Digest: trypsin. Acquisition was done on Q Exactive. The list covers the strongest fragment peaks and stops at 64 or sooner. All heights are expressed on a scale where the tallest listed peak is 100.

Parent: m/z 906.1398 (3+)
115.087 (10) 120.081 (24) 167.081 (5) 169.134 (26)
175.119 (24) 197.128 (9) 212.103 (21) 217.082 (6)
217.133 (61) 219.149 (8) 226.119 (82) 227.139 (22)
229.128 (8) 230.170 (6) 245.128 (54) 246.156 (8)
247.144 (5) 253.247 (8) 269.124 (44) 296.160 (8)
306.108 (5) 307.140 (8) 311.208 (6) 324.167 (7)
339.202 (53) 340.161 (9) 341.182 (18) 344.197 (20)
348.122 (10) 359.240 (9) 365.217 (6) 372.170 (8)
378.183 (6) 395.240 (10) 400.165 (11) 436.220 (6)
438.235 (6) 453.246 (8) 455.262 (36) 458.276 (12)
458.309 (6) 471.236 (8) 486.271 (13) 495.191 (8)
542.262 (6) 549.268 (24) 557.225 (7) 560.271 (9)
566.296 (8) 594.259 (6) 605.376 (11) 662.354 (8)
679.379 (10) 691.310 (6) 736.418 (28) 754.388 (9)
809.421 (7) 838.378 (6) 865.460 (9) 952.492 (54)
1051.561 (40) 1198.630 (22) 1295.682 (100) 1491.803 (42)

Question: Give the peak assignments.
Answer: {"y1 +R": 175.119, "y2 +A": 246.156, "y3 +L": 359.240, "y4 +V": 458.309, "y5 +F": 605.376, "y6 +M": 736.418, "y7 +E": 865.460, "y8 +S": 952.492, "y9 +V": 1051.561, "y10 +F": 1198.630, "y11 +P": 1295.682, "y13 +PV": 1491.803, "b2 +[+42.0106]-AL": 227.139, "b3 +N": 341.182, "b4 +P": 438.235, "b5 +Q": 566.296, "b6 +L": 679.379, "y2-NH3": 229.128, "b5-NH3": 549.268, "b6-NH3": 662.354, "b7-NH3": 809.421, "int PV-CO": 169.134, "int PV": 197.128, "int NP": 212.103, "int SE": 217.082, "int FP-CO": 217.133, "int FV-CO": 219.149, "int PQ": 226.119, "int FP": 245.128, "int FV": 247.144, "int PNG": 269.124, "int PQL": 339.202, "int NPQ": 340.161, "int VPF": 344.197, "int SEM": 348.122, "int MFV": 378.183, "int PNGM": 400.165, "int LNPQ": 453.246, "int PQLF": 486.271, "int SEMF": 495.191, "int PFVSE": 560.271, "int PFVSEM": 691.310, "imm(F)": 120.081}

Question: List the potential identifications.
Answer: [+42.0106]-ALNPQLFPNGMPVPFVSEMFVLAR - 0.99